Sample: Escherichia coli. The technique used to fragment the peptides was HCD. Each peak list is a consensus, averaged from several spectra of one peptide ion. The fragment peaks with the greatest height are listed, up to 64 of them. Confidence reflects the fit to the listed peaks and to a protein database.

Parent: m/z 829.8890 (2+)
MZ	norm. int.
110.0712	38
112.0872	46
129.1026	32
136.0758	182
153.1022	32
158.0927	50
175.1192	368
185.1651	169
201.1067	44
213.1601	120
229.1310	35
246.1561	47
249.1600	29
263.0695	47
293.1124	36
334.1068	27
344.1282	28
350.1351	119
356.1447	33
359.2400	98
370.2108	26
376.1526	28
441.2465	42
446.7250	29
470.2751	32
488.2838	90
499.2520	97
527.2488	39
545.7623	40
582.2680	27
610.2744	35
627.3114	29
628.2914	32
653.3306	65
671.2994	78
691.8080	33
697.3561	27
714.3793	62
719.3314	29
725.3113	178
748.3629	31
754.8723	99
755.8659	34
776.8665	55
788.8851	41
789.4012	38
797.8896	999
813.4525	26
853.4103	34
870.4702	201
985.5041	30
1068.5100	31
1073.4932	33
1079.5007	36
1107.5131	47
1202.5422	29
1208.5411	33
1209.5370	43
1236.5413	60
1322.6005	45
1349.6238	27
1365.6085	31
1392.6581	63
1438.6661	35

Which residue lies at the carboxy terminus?
Arginine, symbol R.

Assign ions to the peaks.
y1 +R 175.1192 | y2 +A 246.1561 | y3 +L 359.2400 | y4 +E 488.2838 | y6 +PE 714.3793 | y7 +V 813.4525 | y8 +G 870.4702 | y9 +D 985.5041 | b2 +VL 213.1601 | b4 +YE(na) 527.2488 | y1-NH3 158.0927 | y2-NH3 229.1310 | y4-H2O 470.2751 | y6-NH3 697.3561 | b6-CH4SO 725.3113 | b10-CH4SO 1107.5131 | b11-CH4SO 1236.5413 | b12-CH4SO 1349.6238 | a2 185.1651 | a4 499.2520 | precursor-CH4SO^2 797.8896 | internal PEE 356.1447 | immonium R-NH3 112.0872 | immonium Y 136.0758

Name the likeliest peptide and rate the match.
VLYEM(ox)DGVPEELAR with a sodium ion in place of a proton (+21.982 Da); the site is not settled (very strong)

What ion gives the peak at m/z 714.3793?
What appears at m/z 714.3793 is y6, namely the last 6 residues (PEELAR), charge 1+.

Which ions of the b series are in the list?
b2 and b4.

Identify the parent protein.
Large ribosomal subunit protein uL16 (rplP, P0ADY7), residues 101 to 114.